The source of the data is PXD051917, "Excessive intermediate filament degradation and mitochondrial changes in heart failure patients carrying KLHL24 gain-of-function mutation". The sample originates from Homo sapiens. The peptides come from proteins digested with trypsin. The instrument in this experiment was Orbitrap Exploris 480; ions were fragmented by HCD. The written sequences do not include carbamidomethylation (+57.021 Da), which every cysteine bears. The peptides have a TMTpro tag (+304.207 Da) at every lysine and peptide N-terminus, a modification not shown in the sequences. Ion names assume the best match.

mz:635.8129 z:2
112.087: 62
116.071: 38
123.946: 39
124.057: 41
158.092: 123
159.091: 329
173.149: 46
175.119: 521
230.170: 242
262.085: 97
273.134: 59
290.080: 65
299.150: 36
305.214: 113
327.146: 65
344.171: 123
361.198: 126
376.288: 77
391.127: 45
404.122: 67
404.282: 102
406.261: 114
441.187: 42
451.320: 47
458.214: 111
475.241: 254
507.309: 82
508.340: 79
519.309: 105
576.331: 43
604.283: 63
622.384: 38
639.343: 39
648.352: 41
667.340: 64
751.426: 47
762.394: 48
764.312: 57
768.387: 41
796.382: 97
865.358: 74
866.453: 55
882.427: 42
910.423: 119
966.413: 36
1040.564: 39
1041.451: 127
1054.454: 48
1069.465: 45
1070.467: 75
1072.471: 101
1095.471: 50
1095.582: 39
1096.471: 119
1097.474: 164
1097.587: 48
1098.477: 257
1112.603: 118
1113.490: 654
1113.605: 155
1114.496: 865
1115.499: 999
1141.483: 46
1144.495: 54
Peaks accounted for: 112.087 R-NH3 immonium, 158.092 y1-NH3, 159.091 W immonium, 175.119 y1, 305.214 cleaved tag, 344.171 y2-NH3, 361.198 y2, 391.127 internal TCE, 404.122 internal CEN, 406.261 b1, 458.214 y3-NH3, 475.241 y3, 507.309 b2, 604.283 y4, 639.343 a3, 667.340 b3, 764.312 y5, 768.387 a4, 796.382 b4, 865.358 y6, 882.427 a5, 910.423 b5
Best hit: TTCENWR
Assignment confidence: high, 99%
Modified residues: only the fixed ones | Molecular formula: C47[13C]7H84N14[15N]2O17S | Monoisotopic mass: 1269.6097 Da | Mass error: +1.2 ppm | Explained intensity: 33% | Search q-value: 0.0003 | Protein: Popeye domain-containing protein 1 (POPDC1, Q8NE79) | Position in protein: 32-38 | Organism: Homo sapiens | Neutral mass: 1269.611 Da | Order not shown by the fragments: none